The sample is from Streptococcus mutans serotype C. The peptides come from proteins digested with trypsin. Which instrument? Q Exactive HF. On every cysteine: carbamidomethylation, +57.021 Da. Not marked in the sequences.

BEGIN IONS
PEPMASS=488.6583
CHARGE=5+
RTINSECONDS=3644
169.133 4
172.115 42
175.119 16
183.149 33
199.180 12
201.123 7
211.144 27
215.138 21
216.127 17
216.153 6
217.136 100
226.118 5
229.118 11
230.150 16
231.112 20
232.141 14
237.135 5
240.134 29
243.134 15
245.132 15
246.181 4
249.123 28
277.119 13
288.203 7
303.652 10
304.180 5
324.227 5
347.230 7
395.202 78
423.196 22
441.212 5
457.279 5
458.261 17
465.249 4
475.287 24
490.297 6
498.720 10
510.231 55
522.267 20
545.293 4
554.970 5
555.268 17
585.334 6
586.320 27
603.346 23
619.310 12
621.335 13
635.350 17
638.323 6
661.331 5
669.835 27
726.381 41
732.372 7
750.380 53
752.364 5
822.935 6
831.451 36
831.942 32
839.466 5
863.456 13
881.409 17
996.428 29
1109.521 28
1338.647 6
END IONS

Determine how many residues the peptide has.
Its length is 20 residues.

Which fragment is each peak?
175.119: y(1), 232.141: y(2), 395.202: y(3), 510.231: y(4), 638.323: y(5), 752.364: y(6), 881.409: y(7), 441.212: y(7)²⁺, 996.428: y(8), 498.720: y(8)²⁺, 1109.521: y(9), 555.268: y(9)²⁺, 619.310: y(10)²⁺, 1338.647: y(11), 669.835: y(11)²⁺, 726.381: y(12)²⁺, 831.451: y(14)²⁺, 732.372: y(18)³⁺, 245.132: b(2), 661.331: y(11)-NH3²⁺, 822.935: y(14)-NH3²⁺, 217.136: a(2), 183.149: int PI-CO, 201.123: int ID-CO, 211.144: int PI, 215.138: int IT, 229.118: int ID, 230.150: int TK, 243.134: int IE, 249.123: int EF-CO, 277.119: int EF, 324.227: int PII, 458.261: int TKID

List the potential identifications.
#1 MIEFEKPIITKIDENKDYGR | high, 99%

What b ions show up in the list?
b2.

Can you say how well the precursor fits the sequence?
Since the calculated m/z is 488.6576, the error works out to +1.5 ppm.

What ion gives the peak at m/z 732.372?
Peak m/z 732.372 -> y(18)³⁺: the last 18 residues (EFEKPIITKIDENKDYGR), charge 3+.